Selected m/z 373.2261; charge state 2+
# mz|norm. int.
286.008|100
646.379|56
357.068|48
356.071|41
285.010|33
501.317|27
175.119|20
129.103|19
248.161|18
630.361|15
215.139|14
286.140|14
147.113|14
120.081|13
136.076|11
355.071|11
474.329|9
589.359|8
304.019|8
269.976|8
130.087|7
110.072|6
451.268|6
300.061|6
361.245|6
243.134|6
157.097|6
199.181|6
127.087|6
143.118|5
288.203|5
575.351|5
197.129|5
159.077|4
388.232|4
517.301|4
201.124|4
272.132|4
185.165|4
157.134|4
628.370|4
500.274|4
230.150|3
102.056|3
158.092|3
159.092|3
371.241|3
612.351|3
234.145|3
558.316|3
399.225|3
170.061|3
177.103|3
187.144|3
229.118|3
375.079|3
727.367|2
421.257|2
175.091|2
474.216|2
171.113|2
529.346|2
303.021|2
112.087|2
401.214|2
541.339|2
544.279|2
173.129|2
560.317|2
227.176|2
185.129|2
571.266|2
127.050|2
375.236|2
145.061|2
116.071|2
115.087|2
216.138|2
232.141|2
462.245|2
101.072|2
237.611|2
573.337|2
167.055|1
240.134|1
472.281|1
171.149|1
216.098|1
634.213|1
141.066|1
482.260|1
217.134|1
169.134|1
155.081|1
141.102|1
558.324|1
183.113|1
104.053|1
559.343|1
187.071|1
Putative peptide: VGDLLTK
Match confidence: 0.99
Competing matches: none
Modified residues: none
Formula: C33H60N8O11
Calculated mass: 744.4382 Da
Bond coverage: 6 of 6
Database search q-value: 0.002
Observed mass: 744.438 Da
Order not fixed by the main ion series: none
Fragment matches:
ion	m/z
a2	129.103
y1-NH3	130.087
y1	147.113
b2	157.097
y2-H2O	230.150
y2	248.161
internal-GDL	286.140
y3	361.245
internal-GDLL	399.225
y4	474.329
y5	589.359
y6-H2O	628.370
y6	646.379

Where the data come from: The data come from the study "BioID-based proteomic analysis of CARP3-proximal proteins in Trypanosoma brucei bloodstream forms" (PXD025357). The sample comes from Trypanosoma brucei. Sample details: material: cells; time: bloodstream form. The peptides result from digestion with trypsin. Instrument used: Q Exactive. Fragments with a clear isotope pattern were recalculated as singly charged ions.